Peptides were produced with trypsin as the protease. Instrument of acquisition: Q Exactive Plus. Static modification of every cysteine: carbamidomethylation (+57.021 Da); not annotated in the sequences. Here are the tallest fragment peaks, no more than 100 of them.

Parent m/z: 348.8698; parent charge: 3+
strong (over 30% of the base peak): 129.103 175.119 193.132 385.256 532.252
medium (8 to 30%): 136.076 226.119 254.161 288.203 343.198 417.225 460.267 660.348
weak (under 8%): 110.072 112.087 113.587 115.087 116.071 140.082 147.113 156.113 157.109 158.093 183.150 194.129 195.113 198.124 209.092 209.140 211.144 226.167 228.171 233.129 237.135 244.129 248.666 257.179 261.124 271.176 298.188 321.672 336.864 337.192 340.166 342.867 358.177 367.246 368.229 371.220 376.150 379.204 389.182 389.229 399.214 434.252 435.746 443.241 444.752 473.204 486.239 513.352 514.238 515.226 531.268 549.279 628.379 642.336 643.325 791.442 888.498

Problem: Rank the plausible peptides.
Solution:
1. RPYDKPLR, probability 99%

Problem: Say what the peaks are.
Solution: 112.087 Imm-R-NH3; 136.076 Imm-Y; 157.109 y1-H2O; 158.093 y1-NH3; 175.119 y1; 183.150 internal PL-CO; 193.132 y3^2; 211.144 internal PL; 226.167 a2; 233.129 internal PY-CO; 237.135 b2-NH3; 244.129 internal DK; 248.666 y4-NH3^2; 254.161 b2; 257.179 y4^2; 261.124 internal PY; 271.176 y2-NH3; 288.203 y2; 321.672 b5-H2O^2; 342.867 precursor-H2O^3; 343.198 precursor-NH3^3; 367.246 y3-H2O; 368.229 y3-NH3; 376.150 internal PYD; 379.204 b6^2; 385.256 y3; 389.229 a3; 399.214 b3-H2O; 417.225 b3; 435.746 b7^2; 444.752 y7^2; 513.352 y4; 514.238 b4-H2O; 515.226 b4-NH3; 532.252 b4; 628.379 y5; 642.336 b5-H2O; 643.325 b5-NH3; 660.348 b5; 791.442 y6; 888.498 y7

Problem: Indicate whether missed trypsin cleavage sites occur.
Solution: No site was missed.

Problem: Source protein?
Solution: Elongation factor 1-alpha (PF3D7_1357000, Q8I0P6), residues 226 to 233.

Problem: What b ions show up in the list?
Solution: b2, b3, b4, b5, b6 and b7.